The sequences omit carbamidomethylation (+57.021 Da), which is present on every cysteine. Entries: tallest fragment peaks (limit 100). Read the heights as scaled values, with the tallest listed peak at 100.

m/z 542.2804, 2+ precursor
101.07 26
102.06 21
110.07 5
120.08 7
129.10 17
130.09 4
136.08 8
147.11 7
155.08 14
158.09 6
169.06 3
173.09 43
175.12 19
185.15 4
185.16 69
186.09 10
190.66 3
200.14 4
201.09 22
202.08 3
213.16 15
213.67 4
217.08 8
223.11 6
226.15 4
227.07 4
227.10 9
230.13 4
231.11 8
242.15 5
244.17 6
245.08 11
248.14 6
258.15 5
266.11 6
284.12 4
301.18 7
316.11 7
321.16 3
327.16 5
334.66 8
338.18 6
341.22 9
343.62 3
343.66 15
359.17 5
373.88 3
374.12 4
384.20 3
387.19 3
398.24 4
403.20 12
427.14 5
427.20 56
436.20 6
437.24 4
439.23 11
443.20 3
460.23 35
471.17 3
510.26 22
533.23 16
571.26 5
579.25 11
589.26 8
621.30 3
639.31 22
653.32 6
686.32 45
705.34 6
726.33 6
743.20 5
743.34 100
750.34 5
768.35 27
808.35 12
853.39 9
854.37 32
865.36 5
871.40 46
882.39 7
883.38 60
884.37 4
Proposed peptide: VIQGPEGGGNR (prob. 99%)
Modifications: none | Formula: C44H74N16O16 | Theoretical neutral mass: 1082.5469 Da | Error: -0.6 ppm | Matched intensity: 55% | Bond coverage: 6 of 10 | Source protein: Unconventional myosin-Ia (Myo1a, O88329)
Peak annotations: 175.12 (y1 +R), 403.20 (y4 +GGN), 460.23 (y5 +G), 686.32 (y7 +PE), 343.66 (y7++), 743.34 (y8 +G), 871.40 (y9 +Q), 436.20 (y9++), 213.16 (b2 +VI), 341.22 (b3 +Q), 398.24 (b4 +G), 158.09 (y1-NH3), 443.20 (y5-NH3), 571.26 (y6-H2O), 334.66 (y7-H2O++), 853.39 (y9-H2O), 854.37 (y9-NH3), 427.20 (y9-H2O++), 185.16 (a2), 155.08 (int(GP)), 186.09 (int(QG)), 227.10 (int(PE)), 242.15 (int(IQ)), 266.11 (int(GPE-H2O)), 284.12 (int(GPE)), 101.07 (imm(Q)), 102.06 (imm(E))

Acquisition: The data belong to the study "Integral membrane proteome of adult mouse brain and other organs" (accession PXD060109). The sample analysed here came from Mus musculus. Sample details: genotype: wild type; material: intestine; extract: integral membrane fraction (carbonate-extracted); time: adult. Protein digestion was performed with trypsin.